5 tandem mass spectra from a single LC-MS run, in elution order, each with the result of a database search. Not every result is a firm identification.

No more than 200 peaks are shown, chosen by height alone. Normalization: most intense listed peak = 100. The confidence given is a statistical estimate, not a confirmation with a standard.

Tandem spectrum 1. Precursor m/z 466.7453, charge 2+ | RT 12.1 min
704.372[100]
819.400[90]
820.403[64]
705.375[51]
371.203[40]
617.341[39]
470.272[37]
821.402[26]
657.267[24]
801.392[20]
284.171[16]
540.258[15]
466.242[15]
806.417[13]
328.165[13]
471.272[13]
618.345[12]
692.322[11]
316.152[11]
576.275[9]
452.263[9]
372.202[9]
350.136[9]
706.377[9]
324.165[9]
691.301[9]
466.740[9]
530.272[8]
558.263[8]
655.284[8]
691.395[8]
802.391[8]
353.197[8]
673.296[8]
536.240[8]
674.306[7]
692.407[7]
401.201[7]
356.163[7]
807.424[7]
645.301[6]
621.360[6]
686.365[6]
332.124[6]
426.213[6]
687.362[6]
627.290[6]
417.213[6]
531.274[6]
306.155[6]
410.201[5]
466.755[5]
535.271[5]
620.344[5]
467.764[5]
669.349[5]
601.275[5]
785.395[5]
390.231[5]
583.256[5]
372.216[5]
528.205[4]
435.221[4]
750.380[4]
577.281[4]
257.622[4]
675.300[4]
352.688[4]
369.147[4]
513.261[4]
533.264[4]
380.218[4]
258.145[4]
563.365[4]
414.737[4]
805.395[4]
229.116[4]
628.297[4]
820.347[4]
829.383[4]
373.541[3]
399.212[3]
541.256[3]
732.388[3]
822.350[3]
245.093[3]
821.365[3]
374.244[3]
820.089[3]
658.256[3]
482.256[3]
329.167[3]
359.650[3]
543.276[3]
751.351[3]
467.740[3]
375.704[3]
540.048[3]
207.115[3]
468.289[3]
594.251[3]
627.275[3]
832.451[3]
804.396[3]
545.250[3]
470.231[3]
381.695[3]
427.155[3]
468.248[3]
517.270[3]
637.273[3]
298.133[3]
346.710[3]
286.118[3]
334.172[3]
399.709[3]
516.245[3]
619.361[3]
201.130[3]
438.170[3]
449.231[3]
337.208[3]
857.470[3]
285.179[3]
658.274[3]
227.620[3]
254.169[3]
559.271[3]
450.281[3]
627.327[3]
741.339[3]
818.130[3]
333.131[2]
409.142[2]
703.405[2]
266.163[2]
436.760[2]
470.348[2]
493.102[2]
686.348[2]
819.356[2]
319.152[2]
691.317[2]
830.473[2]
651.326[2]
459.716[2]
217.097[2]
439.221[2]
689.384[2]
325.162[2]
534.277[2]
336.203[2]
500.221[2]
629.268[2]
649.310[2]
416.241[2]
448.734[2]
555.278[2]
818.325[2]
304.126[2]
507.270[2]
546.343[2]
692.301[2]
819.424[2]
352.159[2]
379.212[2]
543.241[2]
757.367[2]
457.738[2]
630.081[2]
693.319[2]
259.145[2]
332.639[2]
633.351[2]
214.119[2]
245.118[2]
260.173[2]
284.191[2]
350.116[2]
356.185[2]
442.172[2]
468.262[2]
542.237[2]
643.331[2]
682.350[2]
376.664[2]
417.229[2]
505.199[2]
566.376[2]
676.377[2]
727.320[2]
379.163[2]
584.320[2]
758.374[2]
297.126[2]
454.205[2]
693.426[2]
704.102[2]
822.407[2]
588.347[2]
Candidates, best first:
- LDSFVSHK (95%)
Mass error: -0.3 ppm | Bond coverage: 6 of 7 | Neutral mass: 931.476 Da
Peak annotations: 284.171 (y2) | 371.203 (y3) | 470.272 (y4) | 617.341 (y5) | 704.372 (y6) | 352.688 (y6²⁺) | 819.400 (y7) | 410.201 (y7²⁺) | 229.116 (b2) | 316.152 (b3) | 649.310 (b6) | 266.163 (y2-H2O) | 353.197 (y3-H2O) | 452.263 (y4-H2O) | 686.365 (y6-H2O) | 801.392 (y7-H2O) | 401.201 (y7-H2O²⁺) | 457.738 (prec-H2O²⁺) | 306.155 (VSH-H2O internal) | 324.165 (VSH internal) | 332.124 (DSF-H2O internal) | 350.136 (DSF internal) | 471.272 (y4 M+1) | 618.345 (y5 M+1) | 705.375 (y6 M+1) | 706.377 (y6 M+2) | 802.391 (y7-H2O M+1)

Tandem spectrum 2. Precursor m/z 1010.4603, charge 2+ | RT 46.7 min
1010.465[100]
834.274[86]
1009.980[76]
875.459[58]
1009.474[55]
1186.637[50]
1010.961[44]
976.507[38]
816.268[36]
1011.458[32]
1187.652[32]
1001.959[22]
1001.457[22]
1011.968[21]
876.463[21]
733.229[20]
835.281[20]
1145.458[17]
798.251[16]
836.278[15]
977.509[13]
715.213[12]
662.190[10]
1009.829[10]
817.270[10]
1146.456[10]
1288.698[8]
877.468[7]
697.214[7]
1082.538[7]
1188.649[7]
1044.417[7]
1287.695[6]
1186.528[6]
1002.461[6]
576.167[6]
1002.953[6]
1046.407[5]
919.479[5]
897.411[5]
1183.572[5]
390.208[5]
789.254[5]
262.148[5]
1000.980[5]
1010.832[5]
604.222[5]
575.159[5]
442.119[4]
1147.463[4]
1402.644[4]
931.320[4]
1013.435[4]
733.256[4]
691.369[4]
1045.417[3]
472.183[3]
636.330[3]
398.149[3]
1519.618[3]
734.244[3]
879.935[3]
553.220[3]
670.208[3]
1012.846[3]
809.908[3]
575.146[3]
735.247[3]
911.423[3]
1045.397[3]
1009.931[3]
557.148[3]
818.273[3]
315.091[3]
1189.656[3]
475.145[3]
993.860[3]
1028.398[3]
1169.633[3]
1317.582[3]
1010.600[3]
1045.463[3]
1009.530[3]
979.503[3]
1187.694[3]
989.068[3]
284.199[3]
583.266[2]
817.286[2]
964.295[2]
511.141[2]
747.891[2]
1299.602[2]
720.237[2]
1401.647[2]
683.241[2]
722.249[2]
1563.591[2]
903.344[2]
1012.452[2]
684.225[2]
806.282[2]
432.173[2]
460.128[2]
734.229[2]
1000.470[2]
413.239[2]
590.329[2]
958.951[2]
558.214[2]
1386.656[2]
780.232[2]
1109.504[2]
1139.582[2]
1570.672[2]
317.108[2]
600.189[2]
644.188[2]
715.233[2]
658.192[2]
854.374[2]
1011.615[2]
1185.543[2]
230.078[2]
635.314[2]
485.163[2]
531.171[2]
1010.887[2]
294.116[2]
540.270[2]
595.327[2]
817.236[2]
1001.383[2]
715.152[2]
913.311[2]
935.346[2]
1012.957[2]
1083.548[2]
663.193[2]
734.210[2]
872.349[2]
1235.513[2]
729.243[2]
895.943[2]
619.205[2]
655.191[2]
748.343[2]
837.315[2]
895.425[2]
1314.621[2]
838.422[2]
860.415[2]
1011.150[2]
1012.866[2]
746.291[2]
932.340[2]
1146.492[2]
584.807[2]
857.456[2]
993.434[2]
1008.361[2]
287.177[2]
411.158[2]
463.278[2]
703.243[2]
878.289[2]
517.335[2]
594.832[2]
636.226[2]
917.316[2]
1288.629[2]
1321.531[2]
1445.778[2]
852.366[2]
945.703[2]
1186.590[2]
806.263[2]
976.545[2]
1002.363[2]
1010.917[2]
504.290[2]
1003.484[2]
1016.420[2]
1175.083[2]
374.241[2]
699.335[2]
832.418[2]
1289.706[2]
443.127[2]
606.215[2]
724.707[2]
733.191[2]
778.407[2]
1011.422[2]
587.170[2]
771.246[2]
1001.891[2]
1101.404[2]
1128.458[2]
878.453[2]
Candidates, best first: no reliable match
Neutral mass: 2018.906 Da

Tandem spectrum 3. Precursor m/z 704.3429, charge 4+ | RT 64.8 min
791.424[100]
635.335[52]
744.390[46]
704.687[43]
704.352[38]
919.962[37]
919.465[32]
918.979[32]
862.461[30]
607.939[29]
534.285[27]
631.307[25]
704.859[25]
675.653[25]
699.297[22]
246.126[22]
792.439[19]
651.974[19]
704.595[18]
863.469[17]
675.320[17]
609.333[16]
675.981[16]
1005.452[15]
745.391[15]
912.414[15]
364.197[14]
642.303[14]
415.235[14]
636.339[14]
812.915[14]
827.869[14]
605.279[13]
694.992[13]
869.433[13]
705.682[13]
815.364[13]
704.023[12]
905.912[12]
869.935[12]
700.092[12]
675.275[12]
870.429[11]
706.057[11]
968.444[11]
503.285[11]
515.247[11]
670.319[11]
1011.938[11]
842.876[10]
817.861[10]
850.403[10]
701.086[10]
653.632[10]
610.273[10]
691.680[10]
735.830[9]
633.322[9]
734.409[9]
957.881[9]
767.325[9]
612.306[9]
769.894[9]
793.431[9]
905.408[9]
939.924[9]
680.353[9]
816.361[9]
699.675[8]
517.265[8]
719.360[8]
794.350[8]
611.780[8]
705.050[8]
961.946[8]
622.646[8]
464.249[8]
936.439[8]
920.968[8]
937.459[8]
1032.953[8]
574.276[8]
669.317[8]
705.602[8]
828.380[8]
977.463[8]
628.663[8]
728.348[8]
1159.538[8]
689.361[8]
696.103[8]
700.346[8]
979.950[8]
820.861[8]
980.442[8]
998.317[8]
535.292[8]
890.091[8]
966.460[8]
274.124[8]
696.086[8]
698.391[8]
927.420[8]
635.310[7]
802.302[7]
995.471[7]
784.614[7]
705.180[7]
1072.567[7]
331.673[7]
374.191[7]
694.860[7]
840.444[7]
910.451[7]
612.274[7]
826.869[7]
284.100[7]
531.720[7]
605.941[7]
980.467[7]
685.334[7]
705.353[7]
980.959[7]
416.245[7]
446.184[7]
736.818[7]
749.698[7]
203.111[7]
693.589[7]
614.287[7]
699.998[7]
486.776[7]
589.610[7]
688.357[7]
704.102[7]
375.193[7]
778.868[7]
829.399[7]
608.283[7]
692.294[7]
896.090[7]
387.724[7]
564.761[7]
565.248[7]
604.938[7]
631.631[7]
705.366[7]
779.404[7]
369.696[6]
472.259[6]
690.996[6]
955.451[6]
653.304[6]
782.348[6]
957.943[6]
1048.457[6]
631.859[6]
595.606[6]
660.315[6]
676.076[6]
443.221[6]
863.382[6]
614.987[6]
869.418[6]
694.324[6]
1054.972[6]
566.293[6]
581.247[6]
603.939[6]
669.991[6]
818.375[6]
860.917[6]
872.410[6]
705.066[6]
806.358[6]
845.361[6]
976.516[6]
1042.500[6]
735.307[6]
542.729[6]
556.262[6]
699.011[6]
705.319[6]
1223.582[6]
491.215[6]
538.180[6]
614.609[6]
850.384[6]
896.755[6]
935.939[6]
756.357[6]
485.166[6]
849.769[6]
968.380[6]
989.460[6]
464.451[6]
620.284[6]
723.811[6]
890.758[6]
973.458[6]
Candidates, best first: no peptide assigned
Neutral mass: 2813.342 Da

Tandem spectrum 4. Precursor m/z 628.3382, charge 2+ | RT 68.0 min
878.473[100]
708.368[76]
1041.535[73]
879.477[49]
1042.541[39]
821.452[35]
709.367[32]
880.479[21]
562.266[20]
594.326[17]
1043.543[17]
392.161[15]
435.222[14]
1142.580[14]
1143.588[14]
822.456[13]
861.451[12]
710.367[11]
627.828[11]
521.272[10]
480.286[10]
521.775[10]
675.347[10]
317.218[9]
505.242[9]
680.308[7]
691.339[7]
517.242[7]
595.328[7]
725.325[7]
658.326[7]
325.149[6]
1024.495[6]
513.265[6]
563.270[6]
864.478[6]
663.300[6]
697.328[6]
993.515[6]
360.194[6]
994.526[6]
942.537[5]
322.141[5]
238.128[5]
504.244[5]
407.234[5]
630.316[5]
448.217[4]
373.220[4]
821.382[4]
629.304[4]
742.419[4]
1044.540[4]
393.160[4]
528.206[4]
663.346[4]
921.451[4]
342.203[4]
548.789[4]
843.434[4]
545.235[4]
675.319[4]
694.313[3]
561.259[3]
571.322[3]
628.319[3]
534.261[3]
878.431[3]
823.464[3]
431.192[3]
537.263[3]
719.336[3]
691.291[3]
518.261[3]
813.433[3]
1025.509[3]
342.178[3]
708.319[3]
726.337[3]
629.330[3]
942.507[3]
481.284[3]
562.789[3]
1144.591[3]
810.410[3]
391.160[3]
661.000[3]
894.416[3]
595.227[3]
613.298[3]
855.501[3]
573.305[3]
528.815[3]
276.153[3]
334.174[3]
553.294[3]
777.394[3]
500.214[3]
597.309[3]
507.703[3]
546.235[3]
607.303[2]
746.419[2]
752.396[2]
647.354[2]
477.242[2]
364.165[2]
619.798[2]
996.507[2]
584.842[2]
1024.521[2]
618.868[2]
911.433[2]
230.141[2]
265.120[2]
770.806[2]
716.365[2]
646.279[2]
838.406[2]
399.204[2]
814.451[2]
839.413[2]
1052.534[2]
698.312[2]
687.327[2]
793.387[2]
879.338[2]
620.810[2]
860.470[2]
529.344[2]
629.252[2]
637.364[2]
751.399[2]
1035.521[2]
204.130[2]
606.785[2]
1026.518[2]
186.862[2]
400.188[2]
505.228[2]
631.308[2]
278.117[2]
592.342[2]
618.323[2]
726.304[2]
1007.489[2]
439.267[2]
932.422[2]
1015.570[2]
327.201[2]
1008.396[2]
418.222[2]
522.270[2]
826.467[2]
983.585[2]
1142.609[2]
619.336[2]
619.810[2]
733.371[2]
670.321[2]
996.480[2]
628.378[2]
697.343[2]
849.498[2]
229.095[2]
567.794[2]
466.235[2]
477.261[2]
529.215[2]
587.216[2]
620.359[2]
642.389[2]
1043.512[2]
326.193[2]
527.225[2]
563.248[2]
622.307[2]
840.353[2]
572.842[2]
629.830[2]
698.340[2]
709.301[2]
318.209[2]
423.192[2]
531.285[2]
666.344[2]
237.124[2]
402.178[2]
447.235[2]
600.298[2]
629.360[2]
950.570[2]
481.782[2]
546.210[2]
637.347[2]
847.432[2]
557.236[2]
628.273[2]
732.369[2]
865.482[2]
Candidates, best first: no confident match
Neutral mass: 1254.662 Da

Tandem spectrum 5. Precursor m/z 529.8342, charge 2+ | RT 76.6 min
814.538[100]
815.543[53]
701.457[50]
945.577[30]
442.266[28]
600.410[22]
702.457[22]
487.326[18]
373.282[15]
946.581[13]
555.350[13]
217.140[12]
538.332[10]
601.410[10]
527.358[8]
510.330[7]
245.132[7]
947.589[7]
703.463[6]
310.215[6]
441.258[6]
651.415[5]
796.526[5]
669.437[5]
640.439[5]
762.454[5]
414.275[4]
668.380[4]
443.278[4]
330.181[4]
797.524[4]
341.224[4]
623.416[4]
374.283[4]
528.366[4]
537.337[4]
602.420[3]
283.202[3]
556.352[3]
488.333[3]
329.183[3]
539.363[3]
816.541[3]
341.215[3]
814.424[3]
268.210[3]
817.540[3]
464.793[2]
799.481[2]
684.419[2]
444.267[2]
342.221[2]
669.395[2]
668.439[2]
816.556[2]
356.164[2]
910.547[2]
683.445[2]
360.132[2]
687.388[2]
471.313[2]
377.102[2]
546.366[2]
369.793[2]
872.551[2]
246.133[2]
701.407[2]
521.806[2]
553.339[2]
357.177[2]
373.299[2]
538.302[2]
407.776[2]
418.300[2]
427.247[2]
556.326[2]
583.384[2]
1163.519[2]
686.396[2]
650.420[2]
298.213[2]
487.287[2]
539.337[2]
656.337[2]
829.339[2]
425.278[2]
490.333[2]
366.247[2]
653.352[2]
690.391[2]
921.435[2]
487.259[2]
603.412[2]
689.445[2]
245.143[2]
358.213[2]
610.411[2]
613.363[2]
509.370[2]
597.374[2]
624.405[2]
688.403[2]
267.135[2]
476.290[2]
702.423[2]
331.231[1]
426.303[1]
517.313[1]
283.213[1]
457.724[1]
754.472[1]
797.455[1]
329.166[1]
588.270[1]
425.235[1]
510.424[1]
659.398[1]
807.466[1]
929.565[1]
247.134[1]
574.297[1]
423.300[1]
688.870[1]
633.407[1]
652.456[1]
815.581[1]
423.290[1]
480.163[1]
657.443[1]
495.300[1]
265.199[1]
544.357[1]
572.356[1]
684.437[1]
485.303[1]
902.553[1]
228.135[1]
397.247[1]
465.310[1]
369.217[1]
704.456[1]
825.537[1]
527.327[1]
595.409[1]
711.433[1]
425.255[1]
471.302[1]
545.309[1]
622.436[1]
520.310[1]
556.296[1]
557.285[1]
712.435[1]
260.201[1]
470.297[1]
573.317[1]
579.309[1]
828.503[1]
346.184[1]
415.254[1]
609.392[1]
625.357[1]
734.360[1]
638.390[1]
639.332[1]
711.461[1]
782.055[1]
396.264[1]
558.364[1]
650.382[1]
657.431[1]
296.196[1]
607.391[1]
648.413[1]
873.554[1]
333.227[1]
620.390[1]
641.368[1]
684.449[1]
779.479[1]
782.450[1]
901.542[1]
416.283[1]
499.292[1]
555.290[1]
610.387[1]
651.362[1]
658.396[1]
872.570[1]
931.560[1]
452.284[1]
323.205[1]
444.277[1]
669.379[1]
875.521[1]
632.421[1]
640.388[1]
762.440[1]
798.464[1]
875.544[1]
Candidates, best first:
- LMLTLNLLK (95%)
Mass error: -2.9 ppm | Bond coverage: 7 of 8 | Neutral mass: 1057.654 Da
Peak annotations: 260.201 (y2) | 373.282 (y3) | 487.326 (y4) | 600.410 (y5) | 701.457 (y6) | 814.538 (y7) | 407.776 (y7²⁺) | 945.577 (y8) | 245.132 (b2) | 358.213 (b3) | 572.356 (b5) | 686.396 (b6) | 799.481 (b7) | 470.297 (y4-NH3) | 583.384 (y5-NH3) | 683.445 (y6-H2O) | 684.419 (y6-NH3) | 796.526 (y7-H2O) | 441.258 (b4-H2O) | 668.380 (b6-H2O) | 782.450 (b7-NH3) | 217.140 (a2) | 544.357 (a5) | 658.396 (a6) | 228.135 (LN internal) | 329.183 (TLN internal) | 442.266 (LTLN internal) | 246.133 (b2 M+1) | 374.283 (y3 M+1) | 488.333 (y4 M+1) | 601.410 (y5 M+1) | 669.379 (b6-H2O M+1) | 684.449 (y6-H2O M+1) | 702.457 (y6 M+1) | 703.463 (y6 M+2) | 797.524 (y7-H2O M+1) | 815.543 (y7 M+1) | 816.541 (y7 M+2) | 817.540 (y7 M+3) | 946.581 (y8 M+1) | 947.589 (y8 M+2)

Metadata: The sample under study is from Adineta vaga. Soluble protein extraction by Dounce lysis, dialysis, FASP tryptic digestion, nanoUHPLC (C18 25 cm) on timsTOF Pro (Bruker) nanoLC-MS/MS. Protease: trypsin. The instrument in this experiment was timsTOF Pro.